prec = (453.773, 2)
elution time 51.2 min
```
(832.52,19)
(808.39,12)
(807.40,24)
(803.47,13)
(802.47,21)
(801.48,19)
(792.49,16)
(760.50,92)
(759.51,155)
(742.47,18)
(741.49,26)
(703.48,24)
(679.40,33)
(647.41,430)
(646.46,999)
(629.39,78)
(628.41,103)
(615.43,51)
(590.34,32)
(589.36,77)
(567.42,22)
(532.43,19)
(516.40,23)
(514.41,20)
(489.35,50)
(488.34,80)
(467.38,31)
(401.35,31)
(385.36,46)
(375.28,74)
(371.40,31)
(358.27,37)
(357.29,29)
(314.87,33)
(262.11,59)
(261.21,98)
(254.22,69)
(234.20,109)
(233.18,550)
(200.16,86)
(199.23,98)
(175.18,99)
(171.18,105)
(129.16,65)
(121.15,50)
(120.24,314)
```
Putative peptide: FLGTLLSR
P(correct): 0.99
Modifications: none
Theoretical neutral mass: 905.5335 Da
Bonds covered: 6 of 7
Observed mass: 905.531 Da
Residues whose order the peaks leave open: L6-S7
Peaks accounted for: 175.18: y1; 233.18: a2; 261.21: b2; 357.29: y3-H2O; 358.27: y3-NH3; 375.28: y3; 401.35: b4-H2O; 488.34: y4; 514.41: b5-H2O; 532.43: b5; 589.36: y5; 590.34: y5 M+1; 628.41: y6-H2O; 646.46: y6; 647.41: y6 M+1; 741.49: y7-H2O; 759.51: y7; 760.50: y7 M+1

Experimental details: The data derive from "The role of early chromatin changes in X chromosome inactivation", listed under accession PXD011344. This one is from Mus musculus. Sample conditions: strain: TX1072 female embryonic stem cell line or derived clone; material: embryonic stem cell nuclear extract; extract: anti-FLAG immunoprecipitation, on-bead digest. Cleaved with trypsin. MS instrument: Orbitrap Fusion | fragmentation: HCD. Low-resolution MS/MS; allow 0.5 m/z on fragment masses.